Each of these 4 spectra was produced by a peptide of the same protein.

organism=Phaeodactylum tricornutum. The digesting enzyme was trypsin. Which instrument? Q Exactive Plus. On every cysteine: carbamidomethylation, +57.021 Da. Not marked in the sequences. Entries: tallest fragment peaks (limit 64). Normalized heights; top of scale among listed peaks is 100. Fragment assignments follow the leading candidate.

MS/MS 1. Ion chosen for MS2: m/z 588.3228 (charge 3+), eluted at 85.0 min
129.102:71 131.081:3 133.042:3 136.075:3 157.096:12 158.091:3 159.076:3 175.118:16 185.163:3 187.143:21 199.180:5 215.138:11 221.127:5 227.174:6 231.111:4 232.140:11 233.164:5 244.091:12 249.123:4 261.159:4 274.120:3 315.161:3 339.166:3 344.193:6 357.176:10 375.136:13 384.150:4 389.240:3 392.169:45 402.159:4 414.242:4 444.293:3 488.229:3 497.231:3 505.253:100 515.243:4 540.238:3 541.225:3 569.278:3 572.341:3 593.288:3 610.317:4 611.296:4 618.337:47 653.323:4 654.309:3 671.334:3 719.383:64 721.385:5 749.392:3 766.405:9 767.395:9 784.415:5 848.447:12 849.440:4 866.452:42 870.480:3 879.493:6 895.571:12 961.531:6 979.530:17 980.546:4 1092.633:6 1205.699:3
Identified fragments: y1 175.118, y2 232.140, y3 392.169, y4 505.253, y5 618.337, y6 719.383, y7 866.452, y8 979.530, y10 1205.699, b2 157.096, b4 315.161, b7 671.334, b8 784.415, y1-17 158.091, y4-17 488.229, y7-18 848.447, y8-18 961.531, b6-18 540.238, b6-17 541.225, b7-18 653.323, b7-17 654.309, b8-18 766.405, b8-17 767.395, b9-18 879.493, a2 129.102, internal GT-28 131.081, internal GT 159.076, internal TI-28 187.143, internal LL-28 199.180, internal TI 215.138, internal FT-28 221.127, internal LL 227.174, internal FT-18 231.111, internal LF-28 233.164, internal NE 244.091, internal FT 249.123, internal LF 261.159, internal LC 274.120, internal NEL-18 339.166, internal NEL 357.176, internal GTNE 402.159, immonium C(cam) 133.042
Ranking:
- GVGTNELLLFTILCGR	99%

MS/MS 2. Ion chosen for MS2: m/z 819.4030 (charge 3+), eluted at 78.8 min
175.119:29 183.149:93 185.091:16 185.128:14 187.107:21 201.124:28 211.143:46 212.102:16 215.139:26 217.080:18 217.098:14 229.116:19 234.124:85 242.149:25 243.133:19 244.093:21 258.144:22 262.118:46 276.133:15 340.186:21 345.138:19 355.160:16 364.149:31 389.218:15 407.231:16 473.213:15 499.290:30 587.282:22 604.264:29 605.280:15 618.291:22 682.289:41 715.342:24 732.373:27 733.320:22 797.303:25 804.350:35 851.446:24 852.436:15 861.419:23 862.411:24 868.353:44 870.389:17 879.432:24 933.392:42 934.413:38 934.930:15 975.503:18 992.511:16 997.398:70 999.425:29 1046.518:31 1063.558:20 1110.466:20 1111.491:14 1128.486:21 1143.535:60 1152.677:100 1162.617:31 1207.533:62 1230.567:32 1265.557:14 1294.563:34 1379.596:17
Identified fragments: y3 407.231, y5 682.289, y6 797.303, y7 868.353, y8 997.398, y9 1110.466, y10 1207.533, y10^2 604.264, y11 1294.563, b2 262.118, b7 732.373, b8 879.432, b9 992.511, b10 1063.558, b11 1162.617, y3-18 389.218, y5-64 618.291, y6-64 733.320, y7-64 804.350, y8-64 933.392, y10-64 1143.535, y11-64 1230.567, b5-18 473.213, b6-17 587.282, b7-17 715.342, b8-18 861.419, b8-17 862.411, b9-17 975.503, b10-17 1046.518, a2 234.124, internal PI-28 183.149, internal SP 185.091, internal AL 185.128, internal VS 187.107, internal PI 211.143, internal IE-28 215.139, internal LQ 242.149, internal IE 243.133, internal AVS 258.144, internal QF 276.133, internal PIE 340.186
Ranking:
- NFGTALQFLAVSPIEADCDM(ox)IK	99%
Likely co-fragmented peptide: TDQFVFDLLNHEESAFEFNR [z=3] - y1 175.119, b2 217.080, b3 345.138, y9 1128.486, y10 1265.557, y11 1379.596

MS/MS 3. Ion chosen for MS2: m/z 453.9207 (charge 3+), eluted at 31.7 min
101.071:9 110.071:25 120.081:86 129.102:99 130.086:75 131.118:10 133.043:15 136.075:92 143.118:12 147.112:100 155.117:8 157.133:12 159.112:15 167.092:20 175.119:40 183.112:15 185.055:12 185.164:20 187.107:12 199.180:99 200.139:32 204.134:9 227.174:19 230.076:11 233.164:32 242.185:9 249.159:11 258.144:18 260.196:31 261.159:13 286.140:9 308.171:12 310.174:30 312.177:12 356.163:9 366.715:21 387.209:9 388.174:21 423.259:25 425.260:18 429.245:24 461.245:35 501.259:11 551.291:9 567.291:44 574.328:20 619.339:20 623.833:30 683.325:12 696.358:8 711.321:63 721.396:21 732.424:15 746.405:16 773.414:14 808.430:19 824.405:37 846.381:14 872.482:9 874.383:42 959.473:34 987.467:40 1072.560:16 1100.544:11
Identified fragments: y1 147.112, y2 260.196, y3 423.259, y6 746.405, y9^2 567.291, y10^2 623.833, b2 227.174, b3 387.209, b9 1100.544, y1-18 129.102, y1-17 130.086, y2-18 242.185, a2 199.180, a9 1072.560, internal CAR 388.174, internal LCAR 501.259, immonium C(cam) 133.043, immonium Y 136.075
Ranking:
- ILCARPPEYLK	99%

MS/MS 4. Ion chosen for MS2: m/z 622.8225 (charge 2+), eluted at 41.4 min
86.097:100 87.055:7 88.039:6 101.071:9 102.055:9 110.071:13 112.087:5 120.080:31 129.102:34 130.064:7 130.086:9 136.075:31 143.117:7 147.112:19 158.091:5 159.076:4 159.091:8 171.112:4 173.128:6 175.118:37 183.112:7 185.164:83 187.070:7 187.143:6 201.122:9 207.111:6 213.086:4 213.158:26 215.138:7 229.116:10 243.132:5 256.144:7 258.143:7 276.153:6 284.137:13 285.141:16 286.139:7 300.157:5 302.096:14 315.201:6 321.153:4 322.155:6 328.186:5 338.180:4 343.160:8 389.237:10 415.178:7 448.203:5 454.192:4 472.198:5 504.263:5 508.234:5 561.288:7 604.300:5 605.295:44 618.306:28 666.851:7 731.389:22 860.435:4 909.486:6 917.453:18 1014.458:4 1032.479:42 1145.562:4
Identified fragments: y1 147.112, y2 276.153, y3 389.237, y4 504.263, y5 561.288, y6 618.306, y7 731.389, y8 860.435, y9 917.453, y10 1032.479, y11 1145.562, b2 213.158, b3 328.186, y1-18 129.102, y1-17 130.086, y2-18 258.143, y10-17^2 508.234, a2 185.164, internal LG-28 143.117, internal GE-28 159.076, internal LG 171.112, internal GE 187.070, internal LD-28 201.122, internal EL-28 215.138, internal LD 229.116, internal EL 243.132, internal LDG 286.139, internal DGE 302.096, internal LGGD 343.160, internal LDGE 415.178, immonium L/I 86.097, immonium D 88.039, immonium E 102.055
Ranking:
- VLDGELGGDLEK	99%

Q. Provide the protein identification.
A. Annexin (PHATR_44109, B5Y5D4).

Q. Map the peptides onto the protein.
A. NFGTALQFLAVSPIEADCDMIK (84-105), GVGTNELLLFTILCGR (110-125), VLDGELGGDLEK (148-159), ILCARPPEYLK (208-218).

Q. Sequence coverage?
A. Of the 330 residues in the protein, the peptides cover 61, or 18%.